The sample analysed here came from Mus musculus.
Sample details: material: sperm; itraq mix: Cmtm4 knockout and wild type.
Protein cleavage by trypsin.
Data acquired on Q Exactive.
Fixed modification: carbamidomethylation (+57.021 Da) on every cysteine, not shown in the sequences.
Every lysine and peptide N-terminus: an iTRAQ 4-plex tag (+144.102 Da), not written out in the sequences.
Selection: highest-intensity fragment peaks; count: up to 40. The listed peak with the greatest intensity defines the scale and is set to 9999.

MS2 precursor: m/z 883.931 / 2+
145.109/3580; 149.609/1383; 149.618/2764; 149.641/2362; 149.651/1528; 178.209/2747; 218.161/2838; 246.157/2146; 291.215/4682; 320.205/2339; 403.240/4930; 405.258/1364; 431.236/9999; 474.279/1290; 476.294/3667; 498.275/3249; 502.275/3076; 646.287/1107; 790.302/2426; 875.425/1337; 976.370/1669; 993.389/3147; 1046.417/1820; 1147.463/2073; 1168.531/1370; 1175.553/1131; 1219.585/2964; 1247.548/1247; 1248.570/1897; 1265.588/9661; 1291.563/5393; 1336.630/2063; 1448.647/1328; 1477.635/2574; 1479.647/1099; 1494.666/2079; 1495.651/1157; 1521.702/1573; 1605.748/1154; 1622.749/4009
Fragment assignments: intact tag (145.109) | a1 (218.161) | b1 (246.157) | y1 (291.215) | a3 (403.240) | y2 (405.258) | b3 (431.236) | a4 (474.279) | y3 (476.294) | b4 (502.275) | precursor-NH3^2+ (875.425) | y9 (1168.531) | y10-NH3 (1248.570) | y10 (1265.588) | b11 (1291.563) | y11 (1336.630) | y13 (1521.702)
Possible sequences:
1) TGQAPGFSYTDANK, carrying a sodium ion in place of a proton (+21.982 Da) at an undetermined site	90%
Observed mass: 1765.847 Da